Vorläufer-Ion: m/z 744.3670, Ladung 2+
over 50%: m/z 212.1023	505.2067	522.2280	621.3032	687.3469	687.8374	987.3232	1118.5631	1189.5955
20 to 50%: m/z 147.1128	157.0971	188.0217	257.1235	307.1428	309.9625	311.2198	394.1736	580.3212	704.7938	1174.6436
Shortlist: {"NPSAQQQLVQSC(cam)K": "very strong, 99%"}
PTMs: carbamidomethylation on C12
Chemical formula: C60H102N20O22S
Theoretical neutral mass: 1486.7198 Da
Matched intensity: 62%
Backbone bonds with an ion: 9 of 12
From protein: Talin-2 (Tln2, Q71LX4)
Location: 948-960
Neutral mass: 1486.719 Da
Residues whose order the peaks leave open: Q5-L8
Peak identities: [(147.1128, "y1"), (212.1023, "b2"), (257.1235, "internal QQ"), (307.1428, "y2"), (394.1736, "y3"), (505.2067, "y4-NH3"), (522.2280, "y4"), (621.3032, "y5"), (687.3469, "y12^2"), (1118.5631, "y9"), (1189.5955, "y10")]

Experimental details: Organism(s): Mus musculus. Experimental condition: material: retina; genotype: Pde6b rd10 homozygous; health: retinitis pigmentosa model; time: postnatal day 38; setting: dark rearing to postnatal day 28, then cyclic light rearing for 9 days; sex: female. Digestion enzyme: trypsin. Run on Q Exactive, fragmented with HCD.